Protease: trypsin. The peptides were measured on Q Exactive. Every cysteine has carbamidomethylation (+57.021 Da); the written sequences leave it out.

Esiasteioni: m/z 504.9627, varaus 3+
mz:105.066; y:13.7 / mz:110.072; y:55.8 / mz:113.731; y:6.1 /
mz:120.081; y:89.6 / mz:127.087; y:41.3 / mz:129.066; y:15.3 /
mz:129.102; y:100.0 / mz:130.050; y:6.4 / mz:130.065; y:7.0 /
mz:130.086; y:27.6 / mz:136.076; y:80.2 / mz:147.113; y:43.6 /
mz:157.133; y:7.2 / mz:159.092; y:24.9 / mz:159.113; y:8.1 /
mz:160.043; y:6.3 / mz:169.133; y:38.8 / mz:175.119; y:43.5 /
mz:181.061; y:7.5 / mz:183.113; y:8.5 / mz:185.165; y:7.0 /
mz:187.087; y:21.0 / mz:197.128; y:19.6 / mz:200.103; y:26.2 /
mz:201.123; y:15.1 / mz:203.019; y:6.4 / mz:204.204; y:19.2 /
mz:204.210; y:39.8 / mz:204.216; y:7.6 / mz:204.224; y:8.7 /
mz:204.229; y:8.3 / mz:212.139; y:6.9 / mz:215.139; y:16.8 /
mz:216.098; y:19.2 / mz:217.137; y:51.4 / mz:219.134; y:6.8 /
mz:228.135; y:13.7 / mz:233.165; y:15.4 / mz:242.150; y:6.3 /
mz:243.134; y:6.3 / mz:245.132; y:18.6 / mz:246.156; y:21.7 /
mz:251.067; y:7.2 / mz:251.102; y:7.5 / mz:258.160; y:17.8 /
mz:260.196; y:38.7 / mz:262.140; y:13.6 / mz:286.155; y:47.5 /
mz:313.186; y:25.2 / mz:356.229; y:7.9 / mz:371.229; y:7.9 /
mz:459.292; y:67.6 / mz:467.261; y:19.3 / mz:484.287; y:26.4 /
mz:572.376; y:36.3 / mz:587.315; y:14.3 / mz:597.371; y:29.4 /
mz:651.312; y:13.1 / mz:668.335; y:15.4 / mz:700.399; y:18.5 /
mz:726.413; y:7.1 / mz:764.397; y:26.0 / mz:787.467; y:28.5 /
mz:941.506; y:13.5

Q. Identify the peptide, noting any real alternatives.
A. KVQQLESQIAQLK - 0.99

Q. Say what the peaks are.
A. 129.102 (y1-H2O); 130.086 (y1-NH3); 147.113 (y1); 260.196 (y2); 313.186 (internal QIA); 356.229 (b3); 371.229 (y3-NH3); 459.292 (y4); 467.261 (b4-NH3); 484.287 (b4); 572.376 (y5); 597.371 (b5); 726.413 (b6); 787.467 (y7); 941.506 (b8)

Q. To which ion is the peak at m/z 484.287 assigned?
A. At m/z 484.287 the ion is b4, which denotes the first 4 residues (KVQQ), charge 1+.

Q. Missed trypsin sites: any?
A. 1, C-terminal to K1.

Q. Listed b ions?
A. b3, b4, b5, b6 and b8.